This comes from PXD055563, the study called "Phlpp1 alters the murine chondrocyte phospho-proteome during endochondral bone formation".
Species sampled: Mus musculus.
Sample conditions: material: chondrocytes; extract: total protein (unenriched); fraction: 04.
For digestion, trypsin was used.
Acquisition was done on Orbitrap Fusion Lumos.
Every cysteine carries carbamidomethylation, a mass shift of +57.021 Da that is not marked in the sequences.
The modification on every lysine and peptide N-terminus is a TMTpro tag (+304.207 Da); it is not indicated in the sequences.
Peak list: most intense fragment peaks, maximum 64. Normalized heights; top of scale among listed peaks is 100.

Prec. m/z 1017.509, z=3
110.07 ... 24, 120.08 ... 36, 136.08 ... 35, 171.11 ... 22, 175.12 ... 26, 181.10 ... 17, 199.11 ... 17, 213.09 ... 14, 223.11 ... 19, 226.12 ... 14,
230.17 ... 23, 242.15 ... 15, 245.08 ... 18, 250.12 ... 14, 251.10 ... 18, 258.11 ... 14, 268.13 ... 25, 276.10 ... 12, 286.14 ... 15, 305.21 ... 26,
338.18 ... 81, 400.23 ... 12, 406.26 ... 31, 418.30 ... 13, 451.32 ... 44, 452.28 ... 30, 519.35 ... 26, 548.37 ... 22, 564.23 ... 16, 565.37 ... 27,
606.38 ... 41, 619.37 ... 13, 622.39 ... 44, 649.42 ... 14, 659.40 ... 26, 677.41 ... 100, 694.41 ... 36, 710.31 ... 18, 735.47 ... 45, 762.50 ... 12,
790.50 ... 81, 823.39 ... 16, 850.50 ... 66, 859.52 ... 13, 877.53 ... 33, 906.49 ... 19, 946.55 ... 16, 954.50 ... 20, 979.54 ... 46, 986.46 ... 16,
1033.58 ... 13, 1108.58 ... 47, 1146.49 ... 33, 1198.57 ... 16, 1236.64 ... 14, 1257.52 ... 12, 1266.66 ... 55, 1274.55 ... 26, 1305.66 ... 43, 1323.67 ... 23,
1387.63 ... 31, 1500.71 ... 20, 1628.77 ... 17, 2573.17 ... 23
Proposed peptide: FLGLDEEQSVQLLQCYLQEDYR
Chance of being right: 0.99
Modified residues: only the fixed ones | Elemental formula: C129[13C]7H209N31[15N]2O44S | Theoretical neutral mass: 3049.5027 Da | Backbone bonds with an ion: 19 of 21 | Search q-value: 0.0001 | Neutral mass: 3049.505 Da
Peak identities:
338.18 y2+
850.50 b5+
1108.58 b7+
979.54 b6+
735.47 b4+
622.39 b3+
1305.66 b9-H2O+
120.08 immonium F
136.08 immonium Y
1146.49 y8+
1387.63 y10+
452.28 b1+
565.37 b2+
1274.55 y9+
305.21 tag ion
175.12 y1+
1323.67 b9+
171.11 internal LG
1500.71 y11+
710.31 y5+
245.08 internal DE
1628.77 y12+
823.39 y6+
986.46 y7+
286.14 internal GLD
242.15 internal QL
1236.64 b8+
258.11 internal EQ
1257.52 y9-NH3+